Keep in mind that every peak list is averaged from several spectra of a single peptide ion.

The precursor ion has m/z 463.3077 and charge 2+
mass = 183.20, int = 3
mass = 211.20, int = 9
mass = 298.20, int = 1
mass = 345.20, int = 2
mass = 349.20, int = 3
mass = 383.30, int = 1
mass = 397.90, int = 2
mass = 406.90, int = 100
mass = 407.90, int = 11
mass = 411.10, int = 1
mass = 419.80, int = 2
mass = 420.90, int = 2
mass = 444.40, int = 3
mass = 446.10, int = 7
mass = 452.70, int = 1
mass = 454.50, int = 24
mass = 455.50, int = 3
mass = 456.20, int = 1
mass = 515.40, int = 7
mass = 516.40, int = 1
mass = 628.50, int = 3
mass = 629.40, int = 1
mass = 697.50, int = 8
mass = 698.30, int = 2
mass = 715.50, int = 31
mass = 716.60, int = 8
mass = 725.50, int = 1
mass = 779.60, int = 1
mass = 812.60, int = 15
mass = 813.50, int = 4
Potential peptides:
* IPSLAVVVK | secure
PTMs: none; Molecular formula: C44H80N10O11; Matched intensity: 86%; Bond coverage: 5 of 8; Protein: TATA-binding protein-associated factor mot1 (mot1, O43065); Order not fixed by the main ion series: V6-K9
Annotation: 183.20 is a2 | 211.20 is b2 | 349.20 is y7-H2O^2 | 397.90 is y8-H2O^2 | 406.90 is y8^2 | 444.40 is y4 | 454.50 is parent-H2O^2 | 515.40 is y5 | 516.40 is y5 isotope | 628.50 is y6 | 629.40 is y6 isotope | 697.50 is y7-H2O | 715.50 is y7 | 716.60 is y7 isotope | 812.60 is y8 | 813.50 is y8 isotope

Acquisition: The material is from Schizosaccharomyces pombe. Fragmentation type: CID. The fragment scans are low resolution (about ±0.5 m/z).